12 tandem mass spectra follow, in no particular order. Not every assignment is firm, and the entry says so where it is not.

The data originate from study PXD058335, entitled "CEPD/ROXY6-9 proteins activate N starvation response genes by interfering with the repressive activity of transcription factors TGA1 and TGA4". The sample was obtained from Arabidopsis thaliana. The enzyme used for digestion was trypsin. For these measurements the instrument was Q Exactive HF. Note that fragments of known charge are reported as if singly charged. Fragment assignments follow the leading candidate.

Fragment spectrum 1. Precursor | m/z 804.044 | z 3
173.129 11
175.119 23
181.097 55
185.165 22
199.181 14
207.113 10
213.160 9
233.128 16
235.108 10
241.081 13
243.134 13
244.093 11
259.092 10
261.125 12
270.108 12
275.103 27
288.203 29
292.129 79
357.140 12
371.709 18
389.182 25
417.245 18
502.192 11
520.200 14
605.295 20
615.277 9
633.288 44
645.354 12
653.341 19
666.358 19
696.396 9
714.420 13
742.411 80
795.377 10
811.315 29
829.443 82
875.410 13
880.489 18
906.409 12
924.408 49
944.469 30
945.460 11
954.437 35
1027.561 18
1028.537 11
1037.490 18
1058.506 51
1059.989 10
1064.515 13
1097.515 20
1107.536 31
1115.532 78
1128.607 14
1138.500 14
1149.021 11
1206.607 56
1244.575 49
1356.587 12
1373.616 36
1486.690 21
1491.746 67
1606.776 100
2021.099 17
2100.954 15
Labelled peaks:
- y1, 175.119
- EE-H2O internal, 241.081
- IE internal, 243.134
- EE internal, 259.092
- PDG internal, 270.108
- b2-NH3, 275.103
- y2, 288.203
- b2, 292.129
- PDGS internal, 357.140
- y6++, 371.709
- b3, 389.182
- y3, 417.245
- PDGSY internal, 520.200
- PDGSYL internal, 633.288
- y5, 645.354
- y6, 742.411
- y7, 829.443
- b8, 924.408
- y8, 944.469
- b9, 1037.490
- y9, 1058.506
- y19++, 1059.989
- y10-H2O, 1097.515
- y10, 1115.532
- y11, 1244.575
- y12-NH3, 1356.587
- y12, 1373.616
- y13, 1486.690
- y19-H2O, 2100.954
Rank 1: YQPDGSYLIEEGNDSPS(+27.99)LELR
Confidence in the match: 85%
Modified residues: formylation on S17 | Theoretical neutral mass: 2409.0972 Da

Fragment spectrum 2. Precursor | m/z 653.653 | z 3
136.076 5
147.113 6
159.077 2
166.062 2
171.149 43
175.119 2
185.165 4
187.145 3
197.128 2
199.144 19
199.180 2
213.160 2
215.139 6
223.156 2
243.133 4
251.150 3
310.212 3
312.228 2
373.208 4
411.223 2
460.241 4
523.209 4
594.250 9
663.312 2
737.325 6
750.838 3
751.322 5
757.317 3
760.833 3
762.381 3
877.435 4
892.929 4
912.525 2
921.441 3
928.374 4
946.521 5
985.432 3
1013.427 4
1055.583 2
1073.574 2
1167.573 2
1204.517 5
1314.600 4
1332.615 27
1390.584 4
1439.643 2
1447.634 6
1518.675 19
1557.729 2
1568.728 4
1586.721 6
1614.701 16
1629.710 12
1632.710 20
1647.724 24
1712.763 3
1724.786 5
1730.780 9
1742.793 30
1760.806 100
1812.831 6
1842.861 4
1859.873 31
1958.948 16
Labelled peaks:
- Imm-Y, 136.076
- y1, 147.113
- a2, 171.149
- VL-CO internal, 185.165
- b2, 199.144
- VL internal, 213.160
- LE-CO internal, 215.139
- LE internal, 243.133
- b3, 312.228
- y3, 373.208
- y4, 460.241
- y13-H2O++, 750.838
- y13-NH3++, 751.322
- y16-H2O++, 921.441
- y8, 946.521
- a9, 985.432
- b9, 1013.427
- y12, 1447.634
- y13, 1518.675
- b14-H2O, 1568.728
- y14-H2O, 1629.710
- y14, 1647.724
- y15-H2O, 1742.793
- y15, 1760.806
- b16, 1812.831
- y16-NH3, 1842.861
- y16, 1859.873
- precursor, 1958.948
Rank 1: VVLEADGYQPYLISPEK with a calcium ion in place of two protons (+37.947 Da) (unlocalised)
Confidence in the match: 90%

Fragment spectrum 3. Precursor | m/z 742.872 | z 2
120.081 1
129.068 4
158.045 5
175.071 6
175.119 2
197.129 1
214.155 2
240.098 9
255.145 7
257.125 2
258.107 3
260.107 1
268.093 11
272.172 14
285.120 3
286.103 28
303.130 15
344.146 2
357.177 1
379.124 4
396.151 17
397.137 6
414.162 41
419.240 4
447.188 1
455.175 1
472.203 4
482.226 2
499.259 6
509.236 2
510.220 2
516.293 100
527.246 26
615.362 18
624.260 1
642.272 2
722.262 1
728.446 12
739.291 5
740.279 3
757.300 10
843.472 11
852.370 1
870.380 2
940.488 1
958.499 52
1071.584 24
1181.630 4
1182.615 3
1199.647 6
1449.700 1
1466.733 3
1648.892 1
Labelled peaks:
- Imm-F, 120.081
- b1, 158.045
- y1, 175.119
- VP internal, 197.129
- y2-NH3, 255.145
- QQ internal, 257.125
- a2, 258.107
- b2-H2O, 268.093
- y2, 272.172
- b2, 286.103
- IDD internal, 344.146
- QID internal, 357.177
- b3-H2O, 396.151
- b3-NH3, 397.137
- b3, 414.162
- y3, 419.240
- QIDD internal, 472.203
- b4-H2O, 509.236
- b4-NH3, 510.220
- y4, 516.293
- b4, 527.246
- y5, 615.362
- b5-H2O, 624.260
- b5, 642.272
- y6, 728.446
- b6-H2O, 739.291
- b6-NH3, 740.279
- b6, 757.300
- y7, 843.472
- b7-H2O, 852.370
- b7, 870.380
- y8-H2O, 940.488
- y8, 958.499
- y9, 1071.584
- y10-H2O, 1181.630
- y10-NH3, 1182.615
- y10, 1199.647
Rank 1: (+27.99)-EQQIDDLVPFPR
Confidence in the match: 85%
Modified residues: formylation on the N-terminus | Theoretical neutral mass: 1483.7307 Da

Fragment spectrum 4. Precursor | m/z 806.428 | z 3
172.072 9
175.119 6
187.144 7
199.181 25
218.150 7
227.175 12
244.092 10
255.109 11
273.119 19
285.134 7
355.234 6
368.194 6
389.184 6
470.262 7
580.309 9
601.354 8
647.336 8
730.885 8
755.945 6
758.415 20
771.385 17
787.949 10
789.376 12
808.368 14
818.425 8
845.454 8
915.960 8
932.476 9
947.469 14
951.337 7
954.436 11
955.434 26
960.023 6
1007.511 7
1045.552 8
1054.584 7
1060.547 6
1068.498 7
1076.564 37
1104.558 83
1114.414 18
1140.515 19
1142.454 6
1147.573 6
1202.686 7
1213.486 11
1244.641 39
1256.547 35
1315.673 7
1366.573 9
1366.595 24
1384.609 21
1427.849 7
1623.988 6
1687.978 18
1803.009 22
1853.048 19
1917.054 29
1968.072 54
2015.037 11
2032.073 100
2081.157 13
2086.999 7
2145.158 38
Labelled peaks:
- y8, 818.425
- y9, 947.469
- y10, 1060.547
- y11, 1147.573
- y12, 1244.641
- y13, 1315.673
Rank 1: ATMALQAQSVVAPSLEDTSTLGPK at M+2
Confidence in the match: 70%
Alternative assignments: LDVLHPPVTSQFSSRFTSRSR (confidence 10%)
Different peptides fit this precursor.

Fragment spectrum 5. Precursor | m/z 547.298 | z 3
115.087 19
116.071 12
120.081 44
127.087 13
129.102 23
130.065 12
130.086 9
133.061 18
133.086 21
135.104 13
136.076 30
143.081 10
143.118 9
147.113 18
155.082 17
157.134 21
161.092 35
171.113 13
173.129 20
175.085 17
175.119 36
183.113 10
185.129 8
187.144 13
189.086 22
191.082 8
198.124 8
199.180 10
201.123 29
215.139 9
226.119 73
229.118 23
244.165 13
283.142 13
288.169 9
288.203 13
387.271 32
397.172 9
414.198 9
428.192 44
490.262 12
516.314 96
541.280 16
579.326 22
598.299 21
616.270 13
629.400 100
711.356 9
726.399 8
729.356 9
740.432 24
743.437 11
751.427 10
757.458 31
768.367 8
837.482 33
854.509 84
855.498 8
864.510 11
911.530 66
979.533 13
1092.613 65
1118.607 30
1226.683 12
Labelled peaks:
- GP-CO internal, 127.087
- LG-CO internal, 143.118
- GP internal, 155.082
- a2, 161.092
- LG internal, 171.113
- y1, 175.119
- b2, 189.086
- PQ-CO internal, 198.124
- EV-CO internal, 201.123
- PQ internal, 226.119
- EV internal, 229.118
- GPQ internal, 283.142
- y2, 288.203
- y3, 387.271
- b4-NH3, 397.172
- b4, 414.198
- PQW(+15.99) internal, 428.192
- y4, 516.314
- PQW(+15.99)L internal, 541.280
- PQW(+15.99)LG internal, 598.299
- b5, 616.270
- y5, 629.400
- y12++, 726.399
- b6, 729.356
- y6-NH3, 740.432
- y6, 757.458
- b7-H2O, 768.367
- y7-NH3, 837.482
- y7, 854.509
- y8, 911.530
- y10, 1226.683
Rank 1: TSPQW(+15.99)LGPQIEVIR
Confidence in the match: 90%
Modified residues: oxidation on W5 | Theoretical neutral mass: 1638.8730 Da

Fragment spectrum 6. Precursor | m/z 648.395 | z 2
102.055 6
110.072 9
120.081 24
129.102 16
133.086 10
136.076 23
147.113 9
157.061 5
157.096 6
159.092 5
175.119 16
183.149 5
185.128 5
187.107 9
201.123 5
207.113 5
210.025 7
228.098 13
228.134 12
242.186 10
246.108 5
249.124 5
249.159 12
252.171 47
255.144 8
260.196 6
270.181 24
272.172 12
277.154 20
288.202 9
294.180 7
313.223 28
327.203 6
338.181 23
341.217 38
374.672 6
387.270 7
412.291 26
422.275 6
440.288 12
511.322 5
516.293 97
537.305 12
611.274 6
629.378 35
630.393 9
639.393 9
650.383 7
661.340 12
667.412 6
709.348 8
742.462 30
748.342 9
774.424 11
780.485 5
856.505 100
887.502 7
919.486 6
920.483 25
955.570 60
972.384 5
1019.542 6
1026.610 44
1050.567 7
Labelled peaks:
- Imm-F, 120.081
- a1, 129.102
- b1, 157.096
- y1, 175.119
- LA internal, 185.128
- NL internal, 228.134
- a2, 242.186
- b2-H2O, 252.171
- y2-NH3, 255.144
- b2, 270.181
- y2, 272.172
- a3, 313.223
- VNL internal, 327.203
- b3, 341.217
- a4, 412.291
- b4-H2O, 422.275
- b4, 440.288
- y4, 516.293
- b5-NH3, 537.305
- y5, 629.378
- precursor-H2O++, 639.393
- b6-NH3, 650.383
- b6, 667.412
- y6, 742.462
- y7, 856.505
- y8, 955.570
- y9, 1026.610
Rank 1: (+27.99)-KLAVNLIPFPR
Confidence in the match: 80%
Alternative assignments: K(+27.99)LAVNLIPFPR (confidence 5%)
These differ only in where the modification sits.

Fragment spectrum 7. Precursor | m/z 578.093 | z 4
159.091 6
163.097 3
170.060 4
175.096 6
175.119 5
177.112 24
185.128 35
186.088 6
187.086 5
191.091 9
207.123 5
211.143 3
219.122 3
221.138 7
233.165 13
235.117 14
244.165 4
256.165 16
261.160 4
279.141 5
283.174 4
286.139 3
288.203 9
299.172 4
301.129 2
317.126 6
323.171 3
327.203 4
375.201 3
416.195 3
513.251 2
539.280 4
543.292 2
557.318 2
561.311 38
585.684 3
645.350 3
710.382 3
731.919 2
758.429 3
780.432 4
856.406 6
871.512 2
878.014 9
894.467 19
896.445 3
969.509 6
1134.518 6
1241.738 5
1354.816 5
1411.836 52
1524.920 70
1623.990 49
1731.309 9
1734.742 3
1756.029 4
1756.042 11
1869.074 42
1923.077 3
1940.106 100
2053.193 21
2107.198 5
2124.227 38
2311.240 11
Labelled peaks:
- y1, 175.119
- b2, 185.128
- AN internal, 186.088
- b3, 256.165
- y2, 288.203
- IAN internal, 299.172
- ANM internal, 317.126
- ANMV internal, 416.195
- y9++, 557.318
- y15+++, 585.684
- y7, 871.512
- y15++, 878.014
- y10, 1241.738
- y11, 1354.816
- y12, 1411.836
- y13, 1524.920
- y14, 1623.990
- y16, 1869.074
- y17-NH3, 1923.077
- y17, 1940.106
- y18, 2053.193
- y19-NH3, 2107.198
- y19, 2124.227
Rank 1: ALAIANMVLGLKEIQIRGEIR at M+1
Confidence in the match: 98%
Modified residues: none | Theoretical neutral mass: 2307.3461 Da

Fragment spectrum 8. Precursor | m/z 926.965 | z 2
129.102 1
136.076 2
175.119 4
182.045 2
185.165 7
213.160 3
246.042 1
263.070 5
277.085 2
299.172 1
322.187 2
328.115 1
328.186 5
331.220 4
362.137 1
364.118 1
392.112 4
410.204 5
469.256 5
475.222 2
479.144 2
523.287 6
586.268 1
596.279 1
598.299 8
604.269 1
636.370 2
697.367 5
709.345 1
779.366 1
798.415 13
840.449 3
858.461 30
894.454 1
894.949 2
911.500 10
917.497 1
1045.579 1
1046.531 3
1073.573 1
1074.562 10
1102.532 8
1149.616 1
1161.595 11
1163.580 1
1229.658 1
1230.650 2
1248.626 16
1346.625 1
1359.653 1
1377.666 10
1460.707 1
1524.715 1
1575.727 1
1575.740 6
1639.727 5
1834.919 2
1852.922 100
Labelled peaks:
- y1, 175.119
- b3, 299.172
- y2, 331.220
- b4, 410.204
- b5, 523.287
- b6, 636.370
- y7-H2O, 840.449
- y7, 858.461
- y9, 1102.532
- precursor, 1852.922
Rank 1: QLGQ(-17.03)LLDEDPALMDRR
Confidence in the match: 65%
Alternative assignments: Q(-17.03)LGQLLDEDPALMDRR (confidence 5%)
These differ only in where the modification sits.

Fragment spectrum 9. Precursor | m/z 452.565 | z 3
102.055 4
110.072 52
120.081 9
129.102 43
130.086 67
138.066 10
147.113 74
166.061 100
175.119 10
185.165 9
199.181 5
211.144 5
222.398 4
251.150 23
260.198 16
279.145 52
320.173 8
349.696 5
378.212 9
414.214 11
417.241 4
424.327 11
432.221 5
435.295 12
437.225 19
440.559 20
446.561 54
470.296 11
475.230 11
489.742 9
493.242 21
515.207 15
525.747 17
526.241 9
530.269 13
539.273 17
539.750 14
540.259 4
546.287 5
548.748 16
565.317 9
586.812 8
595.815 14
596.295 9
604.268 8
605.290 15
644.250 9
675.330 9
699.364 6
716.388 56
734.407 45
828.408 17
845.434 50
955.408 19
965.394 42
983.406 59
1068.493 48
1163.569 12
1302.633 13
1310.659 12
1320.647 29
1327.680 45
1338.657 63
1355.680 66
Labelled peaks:
- Imm-E, 102.055
- Imm-H, 110.072
- a1, 138.066
- b1, 166.061
- y1, 175.119
- a2, 251.150
- b2, 279.145
- b3, 378.212
- y3-H2O, 414.214
- y3, 432.221
- precursor-H2O+++, 446.561
- y8++, 489.742
- y9-H2O++, 530.269
- y9++, 539.273
- y10-H2O++, 586.812
- y10++, 595.815
- b5, 596.295
- b10-H2O, 1163.569
- precursor, 1355.680
Rank 1: (+27.99)-HIVM(+15.99)AATREQR
Confidence in the match: 75%

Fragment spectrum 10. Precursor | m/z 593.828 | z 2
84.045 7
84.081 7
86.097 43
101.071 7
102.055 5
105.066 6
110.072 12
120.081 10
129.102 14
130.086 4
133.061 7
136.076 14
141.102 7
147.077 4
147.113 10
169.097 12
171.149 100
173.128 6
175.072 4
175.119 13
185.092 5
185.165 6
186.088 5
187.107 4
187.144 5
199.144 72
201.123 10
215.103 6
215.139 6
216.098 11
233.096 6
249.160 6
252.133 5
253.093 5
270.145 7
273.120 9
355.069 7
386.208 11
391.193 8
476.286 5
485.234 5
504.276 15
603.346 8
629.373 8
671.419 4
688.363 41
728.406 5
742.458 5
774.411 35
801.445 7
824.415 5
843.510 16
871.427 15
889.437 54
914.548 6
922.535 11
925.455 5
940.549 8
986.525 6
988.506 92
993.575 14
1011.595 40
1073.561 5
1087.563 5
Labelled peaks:
- Imm-L/I, 86.097
- a2, 171.149
- y1, 175.119
- VD-CO internal, 187.107
- IT-CO internal, 187.144
- b2, 199.144
- VD internal, 215.103
- IT internal, 215.139
- y2-NH3, 273.120
- y3, 391.193
- y4, 504.276
- y5, 603.346
- y7, 774.411
- y8-H2O, 871.427
- y8, 889.437
- y9, 988.506
Rank 1: VVVDGNVITS(+27.99)R
Confidence in the match: 80%
Alternative assignments: VVVDGNVIT(+27.99)SR (confidence 10%)
These differ only in where the modification sits.

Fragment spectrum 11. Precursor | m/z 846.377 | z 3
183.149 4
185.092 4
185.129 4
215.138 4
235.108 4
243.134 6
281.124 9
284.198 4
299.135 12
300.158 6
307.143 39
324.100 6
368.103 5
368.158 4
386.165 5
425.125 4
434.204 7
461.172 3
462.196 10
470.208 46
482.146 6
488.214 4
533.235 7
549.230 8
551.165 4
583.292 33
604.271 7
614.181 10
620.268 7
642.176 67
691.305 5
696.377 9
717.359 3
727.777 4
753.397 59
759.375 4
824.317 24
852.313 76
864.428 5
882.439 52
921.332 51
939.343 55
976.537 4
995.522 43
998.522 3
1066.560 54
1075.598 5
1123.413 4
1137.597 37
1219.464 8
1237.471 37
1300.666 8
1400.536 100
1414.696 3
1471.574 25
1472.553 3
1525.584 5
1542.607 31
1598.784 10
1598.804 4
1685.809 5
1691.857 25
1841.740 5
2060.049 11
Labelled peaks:
- SP internal, 185.092
- AL internal, 185.129
- LE-CO internal, 215.138
- YA internal, 235.108
- LE internal, 243.134
- PSN-H2O internal, 281.124
- GIL internal, 284.198
- PSN internal, 299.135
- LEG internal, 300.158
- y2, 307.143
- YC(+57.02) internal, 324.100
- b3, 368.103
- SPSN internal, 386.165
- b4, 425.125
- b9-H2O++, 461.172
- PSNY internal, 462.196
- y3, 470.208
- b5, 482.146
- PSNYA internal, 533.235
- y4, 583.292
- PSNYAA internal, 604.271
- a6, 614.181
- b6, 642.176
- y5, 696.377
- b14-NH3++, 727.777
- y6, 753.397
- a8, 824.317
- b8, 852.313
- y7-H2O, 864.428
- y7, 882.439
- b9-H2O, 921.332
- b9, 939.343
- y8, 995.522
- y9, 1066.560
- y10, 1137.597
- b12-H2O, 1219.464
- b12, 1237.471
- y11, 1300.666
- b13, 1400.536
- y12, 1414.696
- b14, 1471.574
- b15-NH3, 1525.584
- b15, 1542.607
- y14, 1598.784
- y15, 1685.809
Rank 1: C(+39.99)SHGGC(+57.02)PISPSNYAALEGILYC(+57.02)K
Confidence in the match: 70%

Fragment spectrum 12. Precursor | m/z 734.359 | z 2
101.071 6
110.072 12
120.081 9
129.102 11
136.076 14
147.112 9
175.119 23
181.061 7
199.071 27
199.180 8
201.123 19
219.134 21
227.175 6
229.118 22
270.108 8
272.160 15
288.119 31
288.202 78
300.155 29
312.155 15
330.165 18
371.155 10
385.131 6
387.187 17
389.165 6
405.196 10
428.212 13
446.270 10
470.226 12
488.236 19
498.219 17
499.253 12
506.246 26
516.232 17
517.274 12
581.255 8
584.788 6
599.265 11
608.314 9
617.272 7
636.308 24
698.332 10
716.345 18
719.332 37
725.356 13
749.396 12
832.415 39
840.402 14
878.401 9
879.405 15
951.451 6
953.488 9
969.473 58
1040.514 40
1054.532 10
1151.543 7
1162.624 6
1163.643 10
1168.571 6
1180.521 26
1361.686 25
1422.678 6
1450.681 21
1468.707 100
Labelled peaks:
- Imm-Q, 101.071
- Imm-H, 110.072
- y1, 175.119
- LS internal, 201.123
- DL internal, 229.118
- a3, 272.160
- y2, 288.202
- b3, 300.155
- b4, 428.212
- b5, 499.253
- y4, 517.274
- y10++, 584.788
- a6, 608.314
- b6, 636.308
- y6, 719.332
- precursor-H2O++, 725.356
- b7, 749.396
- y7, 832.415
- b9, 951.451
- y8, 969.473
- y9, 1040.514
- y10-NH3, 1151.543
- y10, 1168.571
- b11, 1180.521
Rank 1: (+27.99)-TGLQAHLSDNDLR
Confidence in the match: 65%
Alternative assignments: T(+27.99)GLQAHLSDNDLR (confidence 20%)
These differ only in where the modification sits.